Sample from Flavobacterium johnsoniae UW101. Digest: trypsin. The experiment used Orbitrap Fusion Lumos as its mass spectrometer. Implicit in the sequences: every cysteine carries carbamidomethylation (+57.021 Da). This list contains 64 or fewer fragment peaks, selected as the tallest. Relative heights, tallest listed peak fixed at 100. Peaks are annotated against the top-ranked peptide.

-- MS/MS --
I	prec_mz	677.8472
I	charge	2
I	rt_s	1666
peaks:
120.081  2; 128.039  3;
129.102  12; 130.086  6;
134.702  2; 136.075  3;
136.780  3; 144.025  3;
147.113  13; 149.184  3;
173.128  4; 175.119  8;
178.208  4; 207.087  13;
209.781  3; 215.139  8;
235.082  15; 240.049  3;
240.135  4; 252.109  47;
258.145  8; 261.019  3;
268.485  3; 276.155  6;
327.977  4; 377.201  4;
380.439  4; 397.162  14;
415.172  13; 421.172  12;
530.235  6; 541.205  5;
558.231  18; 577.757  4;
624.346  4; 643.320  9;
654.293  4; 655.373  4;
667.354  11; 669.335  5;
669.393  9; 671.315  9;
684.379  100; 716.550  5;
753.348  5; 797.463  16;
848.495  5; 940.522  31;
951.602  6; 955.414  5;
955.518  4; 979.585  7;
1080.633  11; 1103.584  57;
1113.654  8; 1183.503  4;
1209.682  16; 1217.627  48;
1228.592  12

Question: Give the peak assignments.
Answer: 175.119 = y1 +R | 684.379 = y7 | 797.463 = y8 +I | 940.522 = y9 +E(+14.02) | 1103.584 = y10 +Y | 1217.627 = y11 +N | 252.109 = b2 +HN | 415.172 = b3 +Y | 558.231 = b4 +E(+14.02) | 671.315 = b5 +I | 667.354 = y7-NH3 | 235.082 = b2-NH3 | 397.162 = b3-H2O | 541.205 = b4-NH3 | 654.293 = b5-NH3 | 530.235 = a4 | 643.320 = a5 | 669.335 = parent-NH3++ | 421.172 = internal-NYE(+14.02) | 136.075 = imm Y

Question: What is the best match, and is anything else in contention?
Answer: HNYE(+14.02)IPGIGGQR
Conf.: 90%

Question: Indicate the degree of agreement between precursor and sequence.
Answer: Theory gives m/z 677.8468; the error is then +0.7 ppm.